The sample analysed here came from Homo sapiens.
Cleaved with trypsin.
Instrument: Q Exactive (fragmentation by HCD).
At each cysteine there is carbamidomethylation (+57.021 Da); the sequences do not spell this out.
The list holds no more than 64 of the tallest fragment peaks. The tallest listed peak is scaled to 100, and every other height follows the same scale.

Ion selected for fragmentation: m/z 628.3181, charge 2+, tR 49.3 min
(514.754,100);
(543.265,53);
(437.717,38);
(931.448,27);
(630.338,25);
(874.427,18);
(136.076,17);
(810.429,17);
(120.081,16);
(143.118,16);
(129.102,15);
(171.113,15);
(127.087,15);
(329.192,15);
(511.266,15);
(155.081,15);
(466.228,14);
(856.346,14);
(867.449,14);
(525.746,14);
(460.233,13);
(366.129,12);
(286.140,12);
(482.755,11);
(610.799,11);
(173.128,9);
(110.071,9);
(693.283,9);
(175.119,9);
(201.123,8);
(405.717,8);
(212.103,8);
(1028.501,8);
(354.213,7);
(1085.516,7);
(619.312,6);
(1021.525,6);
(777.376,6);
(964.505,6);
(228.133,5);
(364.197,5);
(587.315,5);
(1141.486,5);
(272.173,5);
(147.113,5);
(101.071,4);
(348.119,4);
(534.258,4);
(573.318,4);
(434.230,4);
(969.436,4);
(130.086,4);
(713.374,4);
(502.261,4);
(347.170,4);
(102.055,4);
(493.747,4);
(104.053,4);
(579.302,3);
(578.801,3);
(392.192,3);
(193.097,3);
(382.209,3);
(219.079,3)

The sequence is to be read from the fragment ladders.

The precursor's neutral mass is 1254.622 Da, given m/z 628.3181 and charge 2+.

Start at 19.018 (water plus a proton) and follow the y series from the C-terminus:
y1 175.119: +156.101 = R
y2 272.173: +97.054 = P
y3 329.192: +57.019 = G
y4 460.233: +131.041 = M
y5 573.318: +113.085 = L/I
y6 630.338: +57.020 = G
y7 777.376: +147.038 = M(+15.99)
y8 874.427: +97.051 = P
y9 931.448: +57.021 = G
y10 1028.501: +97.053 = P
y11 1085.516: +57.015 = G
Delta (MH+ - last y): 170.11 = possibly A + V, or G + L/I

Reading from the N-terminal end, the b series starts at a proton (1.007):
b2 171.113: +170.106 = possibly A + V, or G + L/I
b3 228.133: +57.020 = G
b5 382.209: +154.076 = possibly G + P

From these steps alone: [gap 170.106]GPGPM(ox)GLMGPR. L = Leu or Ile.

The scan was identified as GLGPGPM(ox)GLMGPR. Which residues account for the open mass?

GL weighs 170.106, for the gap of 170.106.
Calculated mass 1254.621 Da; observed 1254.622 Da.

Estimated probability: 0.98
Identified fragments: 104.05 imm M, 127.09 int GP-CO, 143.12 a_2, 155.08 int GP, 171.11 b_2, 175.12 y_1, 212.10 int GPG, 228.13 b_3, 272.17 y_2, 329.19 y_3, 354.21 a_5, 364.20 b_5-H2O, 382.21 b_5, 405.72 y_8-CH4SO++, 434.23 y_9-CH4SO++, 437.72 y_8++, 460.23 y_4, 466.23 y_9++, 482.76 y_10-CH4SO++, 511.27 y_11-CH4SO++, 514.75 y_10++, 543.27 y_11++, 573.32 y_5, 619.31 prec-H2O++, 630.34 y_6, 713.37 y_7-CH4SO, 777.38 y_7, 810.43 y_8-CH4SO, 867.45 y_9-CH4SO, 874.43 y_8, 931.45 y_9, 964.51 y_10-CH4SO, 1021.53 y_11-CH4SO, 1028.50 y_10, 1085.52 y_11